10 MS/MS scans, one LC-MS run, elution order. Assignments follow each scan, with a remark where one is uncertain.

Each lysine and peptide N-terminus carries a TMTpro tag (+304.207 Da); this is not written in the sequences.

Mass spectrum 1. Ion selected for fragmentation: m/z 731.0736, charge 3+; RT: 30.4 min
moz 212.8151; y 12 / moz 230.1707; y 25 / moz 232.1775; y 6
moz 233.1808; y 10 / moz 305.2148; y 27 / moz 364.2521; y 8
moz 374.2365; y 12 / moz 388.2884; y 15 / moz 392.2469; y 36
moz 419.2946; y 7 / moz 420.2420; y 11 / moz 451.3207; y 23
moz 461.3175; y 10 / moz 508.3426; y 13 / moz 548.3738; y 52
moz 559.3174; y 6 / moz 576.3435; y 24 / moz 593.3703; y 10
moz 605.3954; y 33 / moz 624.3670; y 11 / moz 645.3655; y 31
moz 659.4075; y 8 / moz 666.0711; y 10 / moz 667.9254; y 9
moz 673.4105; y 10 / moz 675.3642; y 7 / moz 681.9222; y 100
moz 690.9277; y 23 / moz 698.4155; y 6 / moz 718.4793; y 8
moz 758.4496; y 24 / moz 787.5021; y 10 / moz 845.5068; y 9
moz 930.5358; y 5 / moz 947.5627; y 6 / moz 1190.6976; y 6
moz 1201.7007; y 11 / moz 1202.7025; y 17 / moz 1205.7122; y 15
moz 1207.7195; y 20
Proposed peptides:
1. SPGEAKS[+79.9663]PAEPK via the M+1 peak: 90%
Monoisotopic mass: 2189.1915 Da | Cleavages seen: 5 of 11 | Source protein: Neurofilament heavy polypeptide (Nefh, P19246) | Protein's organism: Mus musculus | Order not shown by the fragments: P2-E4, A5-S7, P8-E10
Matched peaks:
- y2, 548.3738
- b1, 392.2469
- whole tag, 305.2148
- y1, 451.3207
- b7-H3PO4(2+), 624.3670
- y5, 845.5068
- y3-H2O, 659.4075
- a1, 364.2521
- b4, 675.3642

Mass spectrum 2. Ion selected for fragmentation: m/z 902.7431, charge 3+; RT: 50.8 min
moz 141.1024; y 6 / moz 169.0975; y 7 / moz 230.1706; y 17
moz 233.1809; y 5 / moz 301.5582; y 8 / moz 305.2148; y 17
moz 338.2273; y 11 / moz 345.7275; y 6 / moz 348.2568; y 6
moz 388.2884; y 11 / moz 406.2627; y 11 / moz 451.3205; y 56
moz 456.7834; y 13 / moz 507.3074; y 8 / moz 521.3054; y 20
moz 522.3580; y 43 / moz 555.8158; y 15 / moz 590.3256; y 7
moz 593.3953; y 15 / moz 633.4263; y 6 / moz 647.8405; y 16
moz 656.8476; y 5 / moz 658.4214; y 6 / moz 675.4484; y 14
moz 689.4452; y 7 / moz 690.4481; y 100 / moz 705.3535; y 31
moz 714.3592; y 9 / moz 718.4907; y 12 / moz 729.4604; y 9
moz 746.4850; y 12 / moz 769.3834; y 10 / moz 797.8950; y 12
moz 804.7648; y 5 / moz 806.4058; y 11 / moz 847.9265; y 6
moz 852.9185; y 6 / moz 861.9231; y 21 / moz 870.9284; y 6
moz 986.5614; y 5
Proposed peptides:
1. TLRAPS[+79.9663]ES[+79.9663]S[+79.9663]DDQGQPAAK: 99%
Monoisotopic mass: 2705.1997 Da | Precursor error: +2.9 ppm | Cleavages seen: 7 of 17 | Source protein: Protein turtle homolog B (Igsf9b, E9PZ19) | Protein's organism: Mus musculus | Order not shown by the fragments: L2-R3, P5-Q14
Matched peaks:
- y4, 690.4481
- y1, 451.3205
- y2, 522.3580
- b7-H3PO4(2+), 521.3054
- whole tag, 305.2148
- y3, 593.3953
- b3, 675.4484
- b6-H3PO4(2+), 456.7834
- a4, 718.4907
- b4, 746.4850
- b1, 406.2627
- b3(2+), 338.2273
- b4-NH3, 729.4604
- int(AP), 169.0975
- b3-NH3, 658.4214
- y4(2+), 345.7275
- int(AP-CO), 141.1024
- y7-NH3, 986.5614

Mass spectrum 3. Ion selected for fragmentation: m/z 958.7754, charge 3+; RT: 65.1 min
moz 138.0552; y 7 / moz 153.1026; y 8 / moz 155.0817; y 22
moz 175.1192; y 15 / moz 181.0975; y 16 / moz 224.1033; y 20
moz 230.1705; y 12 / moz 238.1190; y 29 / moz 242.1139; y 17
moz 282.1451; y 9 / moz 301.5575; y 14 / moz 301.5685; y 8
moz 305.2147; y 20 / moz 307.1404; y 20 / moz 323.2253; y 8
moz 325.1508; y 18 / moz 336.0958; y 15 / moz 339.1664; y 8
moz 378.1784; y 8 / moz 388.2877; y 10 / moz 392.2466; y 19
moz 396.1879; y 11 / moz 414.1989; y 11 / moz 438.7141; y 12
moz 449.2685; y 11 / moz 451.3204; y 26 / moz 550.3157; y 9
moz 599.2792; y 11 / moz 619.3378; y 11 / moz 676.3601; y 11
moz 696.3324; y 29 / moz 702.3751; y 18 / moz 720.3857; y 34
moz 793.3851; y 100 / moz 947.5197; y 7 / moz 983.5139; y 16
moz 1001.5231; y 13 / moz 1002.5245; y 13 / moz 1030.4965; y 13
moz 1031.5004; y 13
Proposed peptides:
1. SGTST[+79.9663]PTTPGSTAITPGT[+79.9663]PPSYSSR via the M+2 peak: 35%
2. SGTS[+79.9663]TPTTPGSTAITPGT[+79.9663]PPSYSSR via the M+2 peak: 30%
3. SGTSTPTT[+79.9663]PGSTAITPGT[+79.9663]PPSYSSR via the M+2 peak: 10%
The doubt is over which residue is modified.
Matched peaks under the best match:
- y7, 793.3851
- b5-H3PO4, 720.3857
- y6, 696.3324
- whole tag, 305.2147
- int(PGS-H2O), 224.1033
- b1, 392.2466
- int(PGS), 242.1139
- int(PGT[+79.9663]), 336.0958
- y1, 175.1192
- y10-H3PO4 iso1, 1031.5004
- y10-H3PO4, 1030.4965
- y8-H3PO4(2+), 438.7141
- b2, 449.2685
- b4-H2O, 619.3378
- int(PGSTA), 414.1989
- y5, 599.2792
- b3, 550.3157
- int(PPS), 282.1451

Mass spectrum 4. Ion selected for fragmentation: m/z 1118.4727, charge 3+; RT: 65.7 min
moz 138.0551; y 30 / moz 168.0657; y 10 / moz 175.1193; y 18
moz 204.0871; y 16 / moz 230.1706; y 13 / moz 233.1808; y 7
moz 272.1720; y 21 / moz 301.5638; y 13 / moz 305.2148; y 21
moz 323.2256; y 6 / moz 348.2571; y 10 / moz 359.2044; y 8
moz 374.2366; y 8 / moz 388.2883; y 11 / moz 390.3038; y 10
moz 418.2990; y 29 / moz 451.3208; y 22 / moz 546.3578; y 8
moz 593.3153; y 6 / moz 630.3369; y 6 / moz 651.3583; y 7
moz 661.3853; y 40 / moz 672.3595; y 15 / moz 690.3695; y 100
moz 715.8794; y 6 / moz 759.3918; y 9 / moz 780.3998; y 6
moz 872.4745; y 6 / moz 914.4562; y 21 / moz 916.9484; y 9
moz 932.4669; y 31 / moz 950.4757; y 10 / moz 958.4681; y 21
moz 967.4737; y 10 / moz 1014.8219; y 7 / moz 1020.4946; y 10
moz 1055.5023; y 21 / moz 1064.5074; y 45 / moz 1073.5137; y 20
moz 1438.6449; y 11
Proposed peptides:
1. LQDS[+79.9663]S[+79.9663]DPDTGSEEEVSSRLS[+79.9663]PPHSPR: 65%
2. LQDSS[+79.9663]DPDT[+79.9663]GSEEEVSSRLS[+79.9663]PPHSPR: 15%
3. LQDSSDPDT[+79.9663]GS[+79.9663]EEEVSSRLS[+79.9663]PPHSPR: 10%
4. LQDS[+79.9663]SDPDT[+79.9663]GSEEEVSSRLS[+79.9663]PPHSPR: 10%
The doubt is over which residue is modified.
Source protein: Rho guanine nucleotide exchange factor 2 (Arhgef2, Q60875) | Protein's organism: Mus musculus
Matched peaks under the best match:
- y6, 690.3695
- b3, 661.3853
- b1, 418.2990
- whole tag, 305.2148
- y2, 272.1720
- y20-H3PO4(2+), 1073.5137
- y1, 175.1193
- y6-H2O, 672.3595
- a1, 390.3038
- y18-H3PO4(2+), 967.4737
- y7-H3PO4, 759.3918
- y17-H3PO4(2+), 916.9484
- b2, 546.3578
- y3, 359.2044
- y12-H3PO4(2+), 651.3583
- y8-H3PO4, 872.4745
- y14-H3PO4(2+), 780.3998
- y13-H3PO4(2+), 715.8794
- y5, 593.3153

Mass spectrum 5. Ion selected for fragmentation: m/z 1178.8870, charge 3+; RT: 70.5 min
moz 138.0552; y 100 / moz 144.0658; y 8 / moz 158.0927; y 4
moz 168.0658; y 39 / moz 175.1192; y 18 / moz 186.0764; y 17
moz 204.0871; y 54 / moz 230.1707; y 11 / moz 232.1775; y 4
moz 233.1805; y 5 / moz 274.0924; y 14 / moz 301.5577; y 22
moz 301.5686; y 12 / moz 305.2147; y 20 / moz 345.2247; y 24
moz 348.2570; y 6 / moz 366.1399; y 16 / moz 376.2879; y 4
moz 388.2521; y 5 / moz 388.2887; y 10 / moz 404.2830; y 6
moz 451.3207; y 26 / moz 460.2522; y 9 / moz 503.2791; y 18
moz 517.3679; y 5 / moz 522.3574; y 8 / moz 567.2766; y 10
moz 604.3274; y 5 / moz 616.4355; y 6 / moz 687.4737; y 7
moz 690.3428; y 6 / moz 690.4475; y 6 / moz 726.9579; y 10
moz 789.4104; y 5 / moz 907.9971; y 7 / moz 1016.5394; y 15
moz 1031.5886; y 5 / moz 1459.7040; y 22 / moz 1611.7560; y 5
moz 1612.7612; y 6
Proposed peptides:
1. M[+15.9949]DT[+79.9663]GPQSLSGKST[+79.9663]PSSGDVQVTEDAVR via the M+1 peak: 30%
2. M[+15.9949]DTGPQS[+79.9663]LSGKST[+79.9663]PSSGDVQVTEDAVR via the M+1 peak: 15%
3. M[+15.9949]DT[+79.9663]GPQSLSGKS[+79.9663]TPSSGDVQVTEDAVR via the M+1 peak: 10%
4. M[+15.9949]DT[+79.9663]GPQSLS[+79.9663]GKSTPSSGDVQVTEDAVR via the M+1 peak: 10%
The doubt is over which residue is modified.
Matched peaks under the best match:
- y3, 345.2247
- y14, 1459.7040
- whole tag, 305.2147
- y1, 175.1192
- b2-CH4SO, 503.2791
- y9, 1016.5394
- b2, 567.2766
- y4, 460.2522
- y6, 690.3428
- y7, 789.4104
- y1-NH3, 158.0927

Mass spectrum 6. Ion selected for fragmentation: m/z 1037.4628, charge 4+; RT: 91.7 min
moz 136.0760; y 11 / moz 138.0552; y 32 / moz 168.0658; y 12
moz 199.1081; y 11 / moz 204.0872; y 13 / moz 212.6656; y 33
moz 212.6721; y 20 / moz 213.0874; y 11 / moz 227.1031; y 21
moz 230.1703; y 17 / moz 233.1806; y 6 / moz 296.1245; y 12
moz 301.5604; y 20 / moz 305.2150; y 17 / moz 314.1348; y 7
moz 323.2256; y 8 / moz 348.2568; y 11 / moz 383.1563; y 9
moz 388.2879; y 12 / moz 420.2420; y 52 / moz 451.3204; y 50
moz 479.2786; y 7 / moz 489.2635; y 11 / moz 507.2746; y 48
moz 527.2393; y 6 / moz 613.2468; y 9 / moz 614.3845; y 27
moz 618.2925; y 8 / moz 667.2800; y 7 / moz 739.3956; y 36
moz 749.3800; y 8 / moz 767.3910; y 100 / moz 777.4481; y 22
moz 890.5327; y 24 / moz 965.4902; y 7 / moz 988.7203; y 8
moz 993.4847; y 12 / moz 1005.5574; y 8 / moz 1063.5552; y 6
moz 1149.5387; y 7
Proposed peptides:
1. DSPYPESS[+79.9663]PDMAEDLS[+79.9663]PSRRSENEDIYYK via the M+1 peak: 35%
2. DSPYPESS[+79.9663]PDMAEDLSPS[+79.9663]RRSENEDIYYK via the M+1 peak: 10%
3. DSPYPESS[+79.9663]PDMAEDLSPSRRS[+79.9663]ENEDIYYK via the M+1 peak: 10%
4. DSPYPES[+79.9663]SPDMAEDLS[+79.9663]PSRRSENEDIYYK via the M+1 peak: 10%
The doubt is over which residue is modified.
Matched peaks under the best match:
- b4, 767.3910
- b1, 420.2420
- y1, 451.3204
- b2, 507.2746
- a4, 739.3956
- y2, 614.3845
- y4, 890.5327
- y3, 777.4481
- int(PE), 227.1031
- whole tag, 305.2150
- int(PES-H2O), 296.1245
- b6, 993.4847
- int(PD), 213.0874
- b2-H2O, 489.2635
- imm Y, 136.0760
- int(PE-CO), 199.1081
- y5, 1005.5574
- b4-H2O, 749.3800
- int(PES), 314.1348
- b8-H3PO4, 1149.5387
- a2, 479.2786
- a6, 965.4902

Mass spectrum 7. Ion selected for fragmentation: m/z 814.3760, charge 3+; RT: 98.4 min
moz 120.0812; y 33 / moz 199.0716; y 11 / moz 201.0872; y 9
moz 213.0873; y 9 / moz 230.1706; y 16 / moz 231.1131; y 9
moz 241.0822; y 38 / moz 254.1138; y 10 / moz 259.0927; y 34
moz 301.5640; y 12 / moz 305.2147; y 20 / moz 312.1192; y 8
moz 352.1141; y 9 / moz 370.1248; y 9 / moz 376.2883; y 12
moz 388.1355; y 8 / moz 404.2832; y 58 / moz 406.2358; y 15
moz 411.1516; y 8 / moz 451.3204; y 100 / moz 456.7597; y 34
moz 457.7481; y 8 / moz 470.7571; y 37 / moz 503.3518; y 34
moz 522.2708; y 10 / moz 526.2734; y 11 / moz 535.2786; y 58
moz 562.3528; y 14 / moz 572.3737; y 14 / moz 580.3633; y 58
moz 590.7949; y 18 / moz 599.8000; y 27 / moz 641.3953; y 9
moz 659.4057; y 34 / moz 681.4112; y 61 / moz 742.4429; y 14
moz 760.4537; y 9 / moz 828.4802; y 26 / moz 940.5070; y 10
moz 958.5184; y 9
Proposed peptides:
1. VVS[+79.9663]STS[+79.9663]EEEEAFTEK via the M+1 peak: 75%
2. VVSS[+79.9663]TS[+79.9663]EEEEAFTEK via the M+1 peak: 15%
3. VVSST[+79.9663]S[+79.9663]EEEEAFTEK via the M+1 peak: 5%
The doubt is over which residue is modified.
Source protein: Oxidation resistance protein 1 (Oxr1, Q4KMM3) | Protein's organism: Mus musculus
Matched peaks under the best match:
- y1, 451.3204
- y3, 681.4112
- b1, 404.2832
- y2, 580.3633
- int(EE-H2O), 241.0822
- b2, 503.3518
- b4-H3PO4, 659.4057
- int(EE), 259.0927
- imm F, 120.0812
- y4, 828.4802
- whole tag, 305.2147
- y2-H2O, 562.3528
- b3-H3PO4, 572.3737
- a1, 376.2883
- b5-H3PO4, 760.4537
- int(EEE-H2O), 370.1248
- int(EA), 201.0872
- int(EEE), 388.1355

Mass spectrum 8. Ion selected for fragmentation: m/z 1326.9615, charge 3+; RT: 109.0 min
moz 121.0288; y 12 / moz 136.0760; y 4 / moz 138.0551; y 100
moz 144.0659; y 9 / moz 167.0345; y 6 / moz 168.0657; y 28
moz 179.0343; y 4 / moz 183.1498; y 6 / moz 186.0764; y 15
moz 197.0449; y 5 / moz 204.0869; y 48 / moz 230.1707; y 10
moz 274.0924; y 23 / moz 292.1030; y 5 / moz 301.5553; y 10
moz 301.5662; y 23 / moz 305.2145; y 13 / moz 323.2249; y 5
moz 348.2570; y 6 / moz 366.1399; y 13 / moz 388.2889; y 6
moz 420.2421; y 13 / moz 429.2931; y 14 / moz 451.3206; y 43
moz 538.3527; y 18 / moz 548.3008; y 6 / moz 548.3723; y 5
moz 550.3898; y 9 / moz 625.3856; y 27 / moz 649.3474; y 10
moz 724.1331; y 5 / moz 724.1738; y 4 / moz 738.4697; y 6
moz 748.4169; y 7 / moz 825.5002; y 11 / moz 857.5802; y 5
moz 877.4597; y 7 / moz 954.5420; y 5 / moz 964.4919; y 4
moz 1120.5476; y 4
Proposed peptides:
1. DQTVESS[+79.9663]SLPM[+15.9949]ESQEEEATENSTLESLSSK via the M+2 peak: 30%
2. DQTVESSS[+79.9663]LPM[+15.9949]ESQEEEATENSTLESLSSK via the M+2 peak: 20%
3. DQTVESSSLPM[+15.9949]ESQEEEATENS[+79.9663]TLESLSSK via the M+2 peak: 10%
4. DQTVESSSLPM[+15.9949]ESQEEEATENST[+79.9663]LESLSSK via the M+2 peak: 10%
The doubt is over which residue is modified.
Matched peaks under the best match:
- y1, 451.3206
- y3, 625.3856
- y2, 538.3527
- b1, 420.2421
- whole tag, 305.2145
- y5, 825.5002
- b3, 649.3474
- b4, 748.4169
- b5, 877.4597
- y4, 738.4697
- b2, 548.3008
- y6, 954.5420
- b6, 964.4919
- b8-H3PO4, 1120.5476

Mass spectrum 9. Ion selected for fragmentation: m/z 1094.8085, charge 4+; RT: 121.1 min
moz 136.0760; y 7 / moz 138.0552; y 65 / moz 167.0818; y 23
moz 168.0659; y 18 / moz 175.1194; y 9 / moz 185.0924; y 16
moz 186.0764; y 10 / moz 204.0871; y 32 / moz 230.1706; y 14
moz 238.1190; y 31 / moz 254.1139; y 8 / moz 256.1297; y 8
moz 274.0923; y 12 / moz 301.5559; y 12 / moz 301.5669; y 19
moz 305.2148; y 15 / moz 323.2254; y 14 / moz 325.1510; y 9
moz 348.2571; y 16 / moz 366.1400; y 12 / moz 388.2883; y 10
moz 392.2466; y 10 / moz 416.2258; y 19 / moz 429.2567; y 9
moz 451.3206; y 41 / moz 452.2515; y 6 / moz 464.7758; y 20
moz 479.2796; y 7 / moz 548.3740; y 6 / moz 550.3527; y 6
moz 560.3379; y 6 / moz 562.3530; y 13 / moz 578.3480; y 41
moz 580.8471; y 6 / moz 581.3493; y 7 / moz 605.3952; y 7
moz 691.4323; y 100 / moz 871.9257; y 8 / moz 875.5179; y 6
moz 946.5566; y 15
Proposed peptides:
1. DRVDRLEEAM[+15.9949]QAAVQYQDGLQGIFDWVDIAGN[+0.9840]K: 45%
Matched peaks:
- y1, 451.3206
- b5-H2O(2+), 464.7758
- whole tag, 305.2148
- b5, 946.5566
- a1, 392.2466
- imm Y, 136.0760

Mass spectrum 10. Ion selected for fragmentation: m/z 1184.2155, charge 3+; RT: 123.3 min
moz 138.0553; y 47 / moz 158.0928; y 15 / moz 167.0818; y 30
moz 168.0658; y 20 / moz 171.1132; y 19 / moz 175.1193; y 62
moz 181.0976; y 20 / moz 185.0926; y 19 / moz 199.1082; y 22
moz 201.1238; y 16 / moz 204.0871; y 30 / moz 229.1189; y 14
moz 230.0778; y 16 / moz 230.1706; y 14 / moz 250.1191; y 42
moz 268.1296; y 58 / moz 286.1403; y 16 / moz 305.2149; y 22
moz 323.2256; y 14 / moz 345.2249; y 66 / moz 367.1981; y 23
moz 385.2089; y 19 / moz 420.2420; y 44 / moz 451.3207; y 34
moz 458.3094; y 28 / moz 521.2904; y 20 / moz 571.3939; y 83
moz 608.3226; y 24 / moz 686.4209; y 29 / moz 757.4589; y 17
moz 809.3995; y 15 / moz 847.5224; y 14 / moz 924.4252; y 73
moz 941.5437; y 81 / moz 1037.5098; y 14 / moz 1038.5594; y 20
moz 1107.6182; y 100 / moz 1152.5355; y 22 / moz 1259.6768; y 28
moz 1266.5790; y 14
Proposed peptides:
1. DTSSNDIN[+0.9840]GGVEPT[+79.9663]PSTVSTPS[+79.9663]PSADLLGLR via the M+1 peak: 90%
Monoisotopic mass: 3548.6133 Da | Cleavages seen: 15 of 30 | Source protein: AP-2 complex subunit alpha-1 (Ap2a1, P17426) | Protein's organism: Mus musculus | Order not shown by the fragments: S4-N5, V11-S22, P23-S24, G29-L30
Matched peaks:
- y11-H3PO4, 1107.6182
- y5, 571.3939
- y9, 941.5437
- b6, 924.4252
- y3, 345.2249
- y1, 175.1193
- b1, 420.2420
- int(PS-H2O), 167.0818
- y6, 686.4209
- y4, 458.3094
- b3, 608.3226
- b8, 1152.5355
- int(TP), 199.1082
- whole tag, 305.2149
- b2, 521.2904
- int(TP-H2O), 181.0976
- int(LG), 171.1132
- int(PSTV), 385.2089
- int(PS), 185.0926
- y7, 757.4589
- int(IN[+0.9840]G), 286.1403
- int(TV), 201.1238
- int(ND), 230.0778
- y1-NH3, 158.0928
- b5, 809.3995
- b7, 1037.5098
- int(DI), 229.1189
- b10, 1266.5790

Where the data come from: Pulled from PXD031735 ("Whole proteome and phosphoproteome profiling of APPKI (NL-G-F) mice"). Species of origin: Mus musculus. Recorded for this sample: material: brain. Protein cleavage by trypsin. MS instrument: Q Exactive HF | fragmentation: HCD.